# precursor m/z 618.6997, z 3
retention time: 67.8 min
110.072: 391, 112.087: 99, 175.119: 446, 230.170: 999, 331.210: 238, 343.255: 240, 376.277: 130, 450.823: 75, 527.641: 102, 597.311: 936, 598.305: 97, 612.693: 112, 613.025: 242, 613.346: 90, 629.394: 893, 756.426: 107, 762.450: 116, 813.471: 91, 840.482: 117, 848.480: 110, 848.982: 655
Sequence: [TMT6plex]-IISK[TMT6plex]IEN[Deamidated]HEGVR [leaning]
Ions assigned: {"imm. H": 110.072, "imm. R-NH3": 112.087, "y1+": 175.119, "intact tag": 230.170, "y3+": 331.210, "b1+": 343.255, "b4++": 450.823, "y5+": 597.311, "prec-H2O+++": 612.693, "prec-NH3+++": 613.025, "b7++": 629.394, "y11++": 756.426, "b9++": 762.450, "b11++": 840.482}

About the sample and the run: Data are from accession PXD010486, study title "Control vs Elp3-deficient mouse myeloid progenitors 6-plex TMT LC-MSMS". Origin (species): Mus musculus. Recorded for this sample: material: bone marrow myeloid progenitor cells (Lineage- Sca1- Kit+); genotypes mixed: control (Elp3 floxed) and Elp3-deficient (Elp3 floxed vav-iCre), 3 each. Protein cleavage by trypsin. Instrument used: Q Exactive.